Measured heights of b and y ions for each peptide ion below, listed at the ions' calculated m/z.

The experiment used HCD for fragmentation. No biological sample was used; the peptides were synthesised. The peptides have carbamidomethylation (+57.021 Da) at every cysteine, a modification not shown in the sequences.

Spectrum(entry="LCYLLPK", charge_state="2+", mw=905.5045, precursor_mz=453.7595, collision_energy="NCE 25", x=np.array([147.113, 244.166, 274.122, 357.250, 397.217, 437.185, 470.334, 550.269, 633.397, 663.353, 793.428]), intensity=np.array([14, 100, 52, 21, 15, 34, 12, 25, 99, 6, 58]), assignment=["y1", "y2", "b2", "y3", "y6(2+)", "b3", "y4", "b4", "y5", "b5", "y6"])

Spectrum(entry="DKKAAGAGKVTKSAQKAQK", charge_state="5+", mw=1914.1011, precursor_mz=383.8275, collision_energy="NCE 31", x=np.array([147.113, 244.129, 254.149, 275.171, 346.208, 363.552, 414.240, 443.261, 467.944, 474.303, 491.623, 495.291, 514.298, 515.302, 544.825, 637.383, 760.431]), intensity=np.array([100, 40, 28, 10, 30, 9, 44, 26, 14, 61, 51, 17, 26, 64, 39, 13, 18]), assignment=["y1", "b2", "y7(3+)", "y2", "y3", "y10(3+)", "b9(2+)", "b4", "y14(3+)", "y4", "y15(3+)", "y9(2+)", "b5", "y16(3+)", "y10(2+)", "y12(2+)", "y7"])

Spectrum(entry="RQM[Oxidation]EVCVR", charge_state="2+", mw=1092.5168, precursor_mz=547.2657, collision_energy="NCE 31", x=np.array([175.119, 274.187, 434.218, 533.286, 561.245, 660.313, 662.329, 820.344, 919.412, 937.423]), intensity=np.array([100, 10, 11, 33, 19, 21, 22, 15, 21, 17]), assignment=["y1", "y2", "y3", "y4", "b4", "b5", "y5", "b6", "b7", "y7"])

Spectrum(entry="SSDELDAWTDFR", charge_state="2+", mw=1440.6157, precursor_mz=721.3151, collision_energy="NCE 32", x=np.array([175.071, 175.119, 290.098, 322.187, 419.141, 437.214, 532.225, 538.262, 647.252, 718.289, 724.341, 795.378, 910.405, 1023.489, 1152.532, 1267.559]), intensity=np.array([12, 12, 25, 40, 23, 11, 5, 36, 2, 3, 57, 63, 100, 40, 12, 11]), assignment=["b2", "y1", "b3", "y2", "b4", "y3", "b5", "y4", "b6", "b7", "y5", "y6", "y7", "y8", "y9", "y10"])

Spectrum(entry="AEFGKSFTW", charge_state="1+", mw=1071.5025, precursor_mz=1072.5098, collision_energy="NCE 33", x=np.array([201.087, 205.097, 306.145, 348.155, 405.177, 453.213, 533.272, 540.245, 620.304, 668.340, 725.362, 767.372, 868.420, 872.430, 1001.473]), intensity=np.array([71, 17, 21, 28, 32, 2, 33, 2, 100, 58, 23, 36, 20, 22, 2]), assignment=["b2", "y1", "y2", "b3", "b4", "y3", "b5", "y4", "b6", "y5", "y6", "b7", "b8", "y7", "y8"])

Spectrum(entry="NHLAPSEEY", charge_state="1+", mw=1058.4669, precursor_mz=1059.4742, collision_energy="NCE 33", x=np.array([182.081, 252.109, 365.193, 436.230, 624.251, 695.288, 749.358, 878.400, 945.431]), intensity=np.array([4, 91, 100, 78, 44, 24, 4, 7, 5]), assignment=["y1", "b2", "b3", "b4", "y5", "y6", "b7", "b8", "y8"])

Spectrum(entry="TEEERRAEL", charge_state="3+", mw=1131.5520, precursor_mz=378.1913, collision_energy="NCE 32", x=np.array([132.102, 231.098, 322.696, 323.146, 387.217, 436.715, 451.738, 488.283, 516.259]), intensity=np.array([24, 13, 23, 6, 31, 9, 52, 5, 100]), assignment=["y1", "b2", "y5(2+)", "b5(2+)", "y6(2+)", "b7(2+)", "y7(2+)", "y4", "y8(2+)"])

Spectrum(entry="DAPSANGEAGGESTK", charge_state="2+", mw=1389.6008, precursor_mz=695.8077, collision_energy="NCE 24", x=np.array([147.113, 248.160, 335.193, 464.235, 521.257, 556.236, 578.278, 602.776, 613.258, 649.315, 742.300, 778.358, 813.337, 835.379, 870.359, 949.422, 1020.459, 1056.423, 1244.503]), intensity=np.array([20, 14, 42, 10, 20, 40, 53, 7, 14, 71, 21, 42, 23, 100, 9, 8, 21, 22, 7]), assignment=["y1", "y2", "y3", "y4", "y5", "b6", "y6", "y13(2+)", "b7", "y7", "b8", "y8", "b9", "y9", "b10", "y10", "y11", "b12", "b14"])

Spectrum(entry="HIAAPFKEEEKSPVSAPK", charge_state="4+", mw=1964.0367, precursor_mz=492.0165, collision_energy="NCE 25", x=np.array([147.113, 244.166, 245.642, 251.150, 299.682, 315.203, 322.187, 343.198, 393.224, 402.235, 407.245, 443.573, 456.570, 471.766, 488.921, 492.596, 501.303, 512.267, 524.947, 572.305, 574.633, 576.788, 598.356, 600.809, 610.000, 637.346, 640.835, 664.856, 684.351, 685.388]), intensity=np.array([21, 51, 6, 59, 100, 5, 7, 45, 47, 35, 12, 6, 45, 11, 11, 70, 21, 29, 14, 25, 9, 9, 69, 19, 14, 22, 63, 12, 24, 34]), assignment=["y1", "y2", "b5(2+)", "b2", "y6(2+)", "y3", "b3", "y7(2+)", "b4", "y4", "y8(2+)", "y12(3+)", "b12(3+)", "y9(2+)", "b13(3+)", "y13(3+)", "y5", "b9(2+)", "y14(3+)", "y16(3+)", "b16(3+)", "b10(2+)", "y6", "y11(2+)", "y17(3+)", "b6", "b11(2+)", "y12(2+)", "b12(2+)", "y7"])

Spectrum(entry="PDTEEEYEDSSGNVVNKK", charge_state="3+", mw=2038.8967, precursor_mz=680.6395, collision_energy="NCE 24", x=np.array([147.113, 213.087, 275.208, 314.135, 351.219, 379.730, 389.251, 423.246, 443.177, 466.762, 488.319, 524.275, 572.220, 587.388, 588.796, 670.328, 701.262, 701.430, 734.849, 758.452, 799.371, 845.484, 863.892, 914.416, 932.516, 971.929, 993.368, 1047.543, 1108.395, 1176.585, 1195.427, 1453.524]), intensity=np.array([5, 49, 4, 13, 2, 8, 11, 9, 14, 28, 16, 14, 11, 4, 11, 22, 27, 8, 18, 18, 28, 12, 23, 100, 9, 66, 6, 12, 10, 4, 3, 2]), assignment=["y1", "b2", "y2", "b3", "y6(2+)", "y7(2+)", "y3", "y8(2+)", "b4", "y9(2+)", "y4", "y10(2+)", "b5", "y5", "y11(2+)", "y12(2+)", "b6", "y6", "y13(2+)", "y7", "y14(2+)", "y8", "y15(2+)", "y16(2+)", "y9", "y17(2+)", "b8", "y10", "b9", "y11", "b10", "b13"])

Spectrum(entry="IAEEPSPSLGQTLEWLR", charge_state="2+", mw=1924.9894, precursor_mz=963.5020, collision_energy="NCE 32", x=np.array([175.119, 185.128, 288.203, 314.171, 443.214, 474.282, 540.266, 558.314, 603.325, 627.298, 650.356, 693.872, 716.409, 742.399, 806.920, 811.383, 817.457, 924.467, 945.515, 1002.537, 1115.621, 1202.653, 1299.706, 1386.738, 1483.790, 1612.833, 1741.875]), intensity=np.array([10, 37, 7, 28, 12, 15, 2, 1, 10, 3, 53, 5, 8, 24, 1, 1, 16, 1, 9, 52, 16, 15, 66, 20, 100, 6, 2]), assignment=["y1", "b2", "y2", "b3", "b4", "y3", "b5", "y9(2+)", "y4", "b6", "y11(2+)", "y12(2+)", "y5", "y13(2+)", "y14(2+)", "b8", "y6", "b9", "y7", "y8", "y9", "y10", "y11", "y12", "y13", "y14", "y15"])

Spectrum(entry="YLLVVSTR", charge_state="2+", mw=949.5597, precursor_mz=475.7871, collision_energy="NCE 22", x=np.array([175.119, 231.637, 276.167, 277.155, 281.171, 337.713, 363.199, 390.239, 394.255, 462.267, 489.307, 561.336, 588.376, 674.420, 787.504]), intensity=np.array([1, 1, 2, 76, 1, 9, 13, 27, 2, 49, 10, 49, 2, 100, 5]), assignment=["y1", "y4(2+)", "y2", "b2", "y5(2+)", "y6(2+)", "y3", "b3", "y7(2+)", "y4", "b4", "y5", "b5", "y6", "y7"])

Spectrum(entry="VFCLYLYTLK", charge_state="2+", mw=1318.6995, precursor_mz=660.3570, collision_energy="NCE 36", x=np.array([147.113, 247.144, 260.197, 361.245, 407.175, 524.308, 637.392, 800.455, 913.539, 1073.570, 1220.638]), intensity=np.array([77, 63, 33, 66, 51, 73, 54, 100, 55, 50, 8]), assignment=["y1", "b2", "y2", "y3", "b3", "y4", "y5", "y6", "y7", "y8", "y9"])